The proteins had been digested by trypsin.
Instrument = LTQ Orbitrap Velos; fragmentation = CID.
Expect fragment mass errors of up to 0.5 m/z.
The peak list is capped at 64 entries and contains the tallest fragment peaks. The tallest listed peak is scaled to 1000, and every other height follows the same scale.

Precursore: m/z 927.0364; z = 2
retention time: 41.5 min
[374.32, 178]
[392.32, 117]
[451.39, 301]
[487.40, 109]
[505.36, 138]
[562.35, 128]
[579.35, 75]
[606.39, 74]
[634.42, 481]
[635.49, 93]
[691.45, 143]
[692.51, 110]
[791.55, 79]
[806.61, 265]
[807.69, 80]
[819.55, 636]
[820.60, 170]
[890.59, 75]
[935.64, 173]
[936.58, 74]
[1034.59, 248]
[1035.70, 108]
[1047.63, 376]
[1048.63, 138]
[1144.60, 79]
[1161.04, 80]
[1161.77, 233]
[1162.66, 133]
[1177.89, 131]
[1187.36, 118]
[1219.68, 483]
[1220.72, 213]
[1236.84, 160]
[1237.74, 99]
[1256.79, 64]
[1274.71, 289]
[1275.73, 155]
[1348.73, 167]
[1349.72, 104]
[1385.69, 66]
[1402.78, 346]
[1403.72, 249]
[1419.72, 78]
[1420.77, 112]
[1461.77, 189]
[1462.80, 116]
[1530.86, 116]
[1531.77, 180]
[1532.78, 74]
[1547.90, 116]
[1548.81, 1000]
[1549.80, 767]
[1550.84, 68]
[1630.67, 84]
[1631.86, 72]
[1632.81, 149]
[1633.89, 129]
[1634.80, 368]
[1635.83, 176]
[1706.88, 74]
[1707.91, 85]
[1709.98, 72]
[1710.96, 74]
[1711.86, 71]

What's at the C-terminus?
Lysine [K].

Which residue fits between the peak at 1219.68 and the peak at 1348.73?
The observed gap, 129.05, agrees with the residue mass of glutamate (E), 129.04.

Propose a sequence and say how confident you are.
#1 [iTRAQ8plex]-SLEGQVENLQK[iTRAQ8plex], 0.90

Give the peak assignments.
819.55: b5, 1219.68: y8, 634.42: b3, 1047.63: b7, 1402.78: b10, 451.39: y1, 1274.71: b9, 806.61: y4, 1403.72: b10+i, 1034.59: y6, 1161.77: b8, 1220.72: y8+i, 1461.77: y10, 935.64: y5, 820.60: b5+i, 1348.73: y9, 1275.73: b9+i, 691.45: b4, 505.36: b2, 1048.63: b7+i, 562.35: y2-NH3, 392.32: b1, 1462.80: y10+i, 487.40: b2-H2O, 1035.70: y6+i, 1349.72: y9+i, 635.49: b3+i, 807.69: y4+i, 791.55: a5, 890.59: a6, 579.35: y2, 936.58: y5+i, 606.39: a3, 1385.69: b10-NH3, 1256.79: b9-H2O

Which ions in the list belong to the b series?
b1, b2, b3, b4, b5, b7, b8, b9 and b10.